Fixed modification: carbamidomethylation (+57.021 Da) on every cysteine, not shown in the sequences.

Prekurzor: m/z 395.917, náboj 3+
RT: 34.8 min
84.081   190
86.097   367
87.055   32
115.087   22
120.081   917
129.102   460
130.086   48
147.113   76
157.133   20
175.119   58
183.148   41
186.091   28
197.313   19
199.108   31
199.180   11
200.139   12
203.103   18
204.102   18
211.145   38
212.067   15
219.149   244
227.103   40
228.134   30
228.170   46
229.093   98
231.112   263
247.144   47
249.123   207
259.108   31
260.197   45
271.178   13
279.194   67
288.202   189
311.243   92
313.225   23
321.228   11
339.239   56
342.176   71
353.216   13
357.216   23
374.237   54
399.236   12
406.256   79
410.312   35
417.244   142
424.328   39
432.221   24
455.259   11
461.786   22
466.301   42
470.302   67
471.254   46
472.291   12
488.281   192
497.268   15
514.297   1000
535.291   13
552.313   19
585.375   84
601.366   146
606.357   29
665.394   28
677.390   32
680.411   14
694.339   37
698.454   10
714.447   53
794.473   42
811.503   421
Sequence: FVKPLLNNIK
Confidence in the match: 99%
Not ruled out: -
Elemental formula: C57H96N14O13
Calculated monoisotopic mass: 1184.7281 Da
Share of listed intensity explained: 61%
Cleavages seen: 8 of 9
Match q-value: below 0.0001
Measured neutral mass: 1184.729 Da
Order not shown by the fragments: F1-V2
Peak assignments:
Imm-F	120.081
y1-H2O	129.102
y7	811.503
Imm-L/I	86.097
a2	219.149
y4	488.281
Imm-K-NH3	84.081
y5	601.366
internal NN	229.093
b5	585.375
y7 2+	406.256
y1	147.113
internal LNN	342.176
y8 2+	470.302
internal KPL	339.239
y3	374.237
y6	714.447
y1-NH3	130.086
b2	247.144
internal VK	228.170
y4-NH3	471.254
y2	260.197
y7-NH3	794.473
internal PL-CO	183.148
internal PL	211.145
Imm-N	87.055
b4-NH3 2+	228.134
internal PLLNNI	665.394
y3-NH3	357.216
y8-NH3 2+	461.786
internal PLLNN	552.313
b4	472.291
internal LLNN	455.259
b6	698.454

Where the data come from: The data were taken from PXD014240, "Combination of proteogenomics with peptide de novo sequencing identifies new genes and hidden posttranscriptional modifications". Organism: Sordaria macrospora. Sample details: strain: R19027 (wild type); genotype: wild type; genome: PRJNA391581; material: mycelium; time: 7 days; medium: BMM liquid medium; method: trypsin digestion, pH 8. Digestion enzyme: trypsin.